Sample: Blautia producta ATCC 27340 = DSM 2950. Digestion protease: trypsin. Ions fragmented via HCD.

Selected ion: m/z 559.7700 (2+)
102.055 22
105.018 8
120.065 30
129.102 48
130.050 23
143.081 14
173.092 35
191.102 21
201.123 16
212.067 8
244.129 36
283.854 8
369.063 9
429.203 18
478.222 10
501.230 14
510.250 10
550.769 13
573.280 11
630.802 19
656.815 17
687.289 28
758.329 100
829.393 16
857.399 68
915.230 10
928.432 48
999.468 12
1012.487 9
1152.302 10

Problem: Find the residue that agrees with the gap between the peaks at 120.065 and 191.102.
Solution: Gap 71.037: alanine (A), residue mass 71.037.

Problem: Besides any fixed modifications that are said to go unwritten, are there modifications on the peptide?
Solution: No, there is none to report.

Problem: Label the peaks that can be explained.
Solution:
120.07  y1
191.10  y2
244.13  b2
501.23  b5
687.29  b7
758.33  b8
857.40  b9
429.20  b9++
928.43  b10
999.47  b11
102.06  y1-H2O
173.09  y2-H2O
550.77  p-H2O++
143.08  int AA

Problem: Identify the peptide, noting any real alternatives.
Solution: KDDAAGEAVAAT [confident]

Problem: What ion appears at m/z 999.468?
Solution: The ion at m/z 999.468 is b11, corresponding to the first 11 residues (KDDAAGEAVAA), charge 1+.

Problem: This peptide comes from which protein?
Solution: Extracellular solute-binding protein (GXM18_25160, A0ABX6JE70), residues 47 to 58.

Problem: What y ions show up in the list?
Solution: y1 and y2.